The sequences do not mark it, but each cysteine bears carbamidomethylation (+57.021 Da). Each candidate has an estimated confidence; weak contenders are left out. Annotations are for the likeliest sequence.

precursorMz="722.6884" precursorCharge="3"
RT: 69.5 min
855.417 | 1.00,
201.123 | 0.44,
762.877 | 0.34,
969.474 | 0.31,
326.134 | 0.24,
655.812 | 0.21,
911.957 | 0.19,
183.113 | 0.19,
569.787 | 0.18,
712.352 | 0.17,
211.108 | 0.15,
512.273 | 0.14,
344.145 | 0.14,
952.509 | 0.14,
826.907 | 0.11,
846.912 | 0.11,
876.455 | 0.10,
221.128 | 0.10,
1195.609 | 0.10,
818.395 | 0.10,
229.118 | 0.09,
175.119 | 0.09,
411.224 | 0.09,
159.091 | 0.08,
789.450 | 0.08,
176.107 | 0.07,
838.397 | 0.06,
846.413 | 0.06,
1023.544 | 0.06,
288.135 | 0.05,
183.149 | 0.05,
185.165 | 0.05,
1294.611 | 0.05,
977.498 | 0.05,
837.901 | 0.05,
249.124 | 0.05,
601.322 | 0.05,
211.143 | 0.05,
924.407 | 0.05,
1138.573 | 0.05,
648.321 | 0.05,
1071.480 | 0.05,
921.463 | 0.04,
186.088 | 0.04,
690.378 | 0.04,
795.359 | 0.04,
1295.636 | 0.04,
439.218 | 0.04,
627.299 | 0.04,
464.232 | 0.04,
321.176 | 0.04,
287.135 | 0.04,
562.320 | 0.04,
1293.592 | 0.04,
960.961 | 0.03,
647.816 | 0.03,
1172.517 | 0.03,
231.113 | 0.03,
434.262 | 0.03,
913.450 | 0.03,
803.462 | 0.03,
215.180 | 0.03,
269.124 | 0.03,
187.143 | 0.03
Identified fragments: y1 (175.12), y8 (1023.54), y8²⁺ (512.27), y9 (1138.57), y9²⁺ (569.79), y10²⁺ (627.30), y11²⁺ (655.81), y12²⁺ (712.35), y13²⁺ (762.88), y14²⁺ (826.91), y15²⁺ (855.42), y16²⁺ (911.96), y17²⁺ (969.47), b2 (229.12), b3 (344.15), y5-NH3 (601.32), y11-NH3 (1293.59), y14-NH3²⁺ (818.40), y15-H2O²⁺ (846.41), y17-NH3²⁺ (960.96), b2-H2O (211.11), b3-H2O (326.13), b4-H2O (439.22), a2 (201.12), internal GQ (186.09), internal GQT-H2O (269.12), internal GQT (287.14), y15-H2O²⁺ 13C (846.91)
Assignment: EVDIGQTLGDDEYIGMVRR [0.99]
Elemental formula: C91H148N26O33S | Calculated monoisotopic mass: 2165.0423 Da | Share of listed intensity explained: 68% | Bond coverage: 11 of 18 | Residues whose order the peaks leave open: E1-V2, E12-R18
Another precursor seems to contribute: FTGWYNIQLSSK/2 at m/z 722.37, with b2 (249.12), y3 (321.18), y4 (434.26), y5 (562.32), y7 (789.45), y8 (952.51), y10 (1195.61)

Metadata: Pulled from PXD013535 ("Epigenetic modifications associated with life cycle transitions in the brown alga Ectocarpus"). Organism of origin: Ectocarpus siliculosus. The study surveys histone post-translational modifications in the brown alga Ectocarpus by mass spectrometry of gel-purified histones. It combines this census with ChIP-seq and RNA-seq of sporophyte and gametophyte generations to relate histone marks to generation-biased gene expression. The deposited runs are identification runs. Sample conditions: strain: Ec32; material: histones from isolated nuclei; extract: acid-extracted histones, SDS-PAGE gel band, protease digest. For digestion, trypsin was used. MS instrument: Q Exactive HF-X | fragmentation: HCD.